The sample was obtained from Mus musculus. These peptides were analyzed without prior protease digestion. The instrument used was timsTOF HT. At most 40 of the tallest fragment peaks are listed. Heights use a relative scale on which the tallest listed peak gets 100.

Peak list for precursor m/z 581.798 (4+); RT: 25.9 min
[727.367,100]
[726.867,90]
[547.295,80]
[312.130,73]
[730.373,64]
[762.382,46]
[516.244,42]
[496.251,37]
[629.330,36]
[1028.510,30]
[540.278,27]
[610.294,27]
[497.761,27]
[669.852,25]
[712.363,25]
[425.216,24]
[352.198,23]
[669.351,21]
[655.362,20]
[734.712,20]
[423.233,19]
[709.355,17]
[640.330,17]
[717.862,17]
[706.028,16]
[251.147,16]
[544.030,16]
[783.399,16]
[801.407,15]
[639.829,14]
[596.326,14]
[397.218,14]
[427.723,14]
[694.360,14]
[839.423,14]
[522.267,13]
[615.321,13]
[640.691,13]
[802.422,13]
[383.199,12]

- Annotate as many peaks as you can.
    312.13 b3
  352.20 internal-TLH
  397.22 a4
  423.23 internal-ATLH
  425.22 b4
  427.72 y9-H2O++
  496.25 b5
  497.76 b9++
  516.24 y5
  547.30 b10++
  610.29 b6
  629.33 y6
  669.35 b12++
  669.85 b12++ M+1
  709.36 b7
  712.36 y7-H2O
  717.86 b13-H2O++
  726.87 b13++
  727.37 b13++ M+1
  730.37 y7
  762.38 b14++
  783.40 y8-H2O
  801.41 y8
  839.42 b16-H2O++

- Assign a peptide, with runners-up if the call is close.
  SSHIANVERVPFDAATLHTSTA
How sure: 0.99
Alternatives: none

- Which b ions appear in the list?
  b3, b4, b5, b6, b7, b9, b10, b12, b13 and b14.

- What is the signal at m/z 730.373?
  Assignment for m/z 730.373: y7, i.e. the last 7 residues (TLHTSTA), charge 1+.